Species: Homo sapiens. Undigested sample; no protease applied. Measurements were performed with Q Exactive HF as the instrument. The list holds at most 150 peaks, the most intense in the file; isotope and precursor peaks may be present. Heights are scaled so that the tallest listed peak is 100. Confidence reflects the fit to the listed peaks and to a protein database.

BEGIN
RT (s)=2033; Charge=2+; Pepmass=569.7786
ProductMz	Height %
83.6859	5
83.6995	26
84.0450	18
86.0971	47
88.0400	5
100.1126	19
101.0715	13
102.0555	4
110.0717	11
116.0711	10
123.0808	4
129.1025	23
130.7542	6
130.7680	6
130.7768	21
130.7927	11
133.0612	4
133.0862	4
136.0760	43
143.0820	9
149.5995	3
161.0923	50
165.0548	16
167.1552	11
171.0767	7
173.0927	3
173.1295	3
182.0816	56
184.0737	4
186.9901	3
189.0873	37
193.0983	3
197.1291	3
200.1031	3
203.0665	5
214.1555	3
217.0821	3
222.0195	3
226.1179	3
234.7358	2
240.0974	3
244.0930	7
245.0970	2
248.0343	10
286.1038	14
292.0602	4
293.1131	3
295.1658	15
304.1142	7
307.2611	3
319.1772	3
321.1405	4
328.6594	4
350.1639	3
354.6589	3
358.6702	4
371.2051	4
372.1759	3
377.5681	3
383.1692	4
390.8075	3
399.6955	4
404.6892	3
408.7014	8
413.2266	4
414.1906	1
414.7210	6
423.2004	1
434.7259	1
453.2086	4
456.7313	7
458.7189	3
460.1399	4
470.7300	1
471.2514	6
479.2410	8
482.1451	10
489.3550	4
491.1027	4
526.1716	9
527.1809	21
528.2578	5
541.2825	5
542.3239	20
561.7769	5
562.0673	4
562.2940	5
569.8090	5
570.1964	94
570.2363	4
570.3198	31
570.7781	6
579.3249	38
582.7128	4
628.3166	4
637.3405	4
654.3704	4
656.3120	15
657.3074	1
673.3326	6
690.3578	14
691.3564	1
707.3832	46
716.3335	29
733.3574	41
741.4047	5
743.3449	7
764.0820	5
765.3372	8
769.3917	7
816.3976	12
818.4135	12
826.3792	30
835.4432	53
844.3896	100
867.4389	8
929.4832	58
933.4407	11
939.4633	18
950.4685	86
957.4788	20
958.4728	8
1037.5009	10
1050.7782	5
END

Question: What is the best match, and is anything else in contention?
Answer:
- TSDQQRQLY (confidence 99%)

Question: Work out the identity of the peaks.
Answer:
84.0450  Q-17 immonium
86.0971  L/I immonium
88.0400  D immonium
101.0715  Q immonium
136.0760  Y immonium
161.0923  a_2
171.0767  b_2-18
182.0816  y_1
189.0873  b_2
203.0665  internal SD
244.0930  internal DQ
245.0970  internal DQ isotope
286.1038  b_3-18
295.1658  y_2
304.1142  b_3
358.6702  b_6^2+
413.2266  internal QQR
414.1906  b_7-17^2+
470.7300  b_8-17^2+
479.2410  b_8^2+
541.2825  internal QQRQ
562.2940  y_4-17
579.3249  y_4
690.3578  y_5-17
691.3564  y_5-17 isotope
707.3832  y_5
716.3335  b_6
816.3976  a_7
818.4135  y_6-17
826.3792  b_7-18
835.4432  y_6
844.3896  b_7
929.4832  a_8
933.4407  y_7-17
939.4633  b_8-18
950.4685  y_7
957.4788  b_8
1037.5009  y_8

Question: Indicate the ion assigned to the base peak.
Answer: The ion observed at m/z 844.3896 is b_7. It represents the first 7 residues (TSDQQRQ), charge 1+.

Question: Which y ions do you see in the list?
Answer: y1, y2, y4, y5, y6, y7 and y8.

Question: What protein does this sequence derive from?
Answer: Occludin (OCLN, Q16625), residues 424 to 432.

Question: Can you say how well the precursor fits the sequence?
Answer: The calculated m/z equals 569.7780; accordingly, the error equals +1.0 ppm.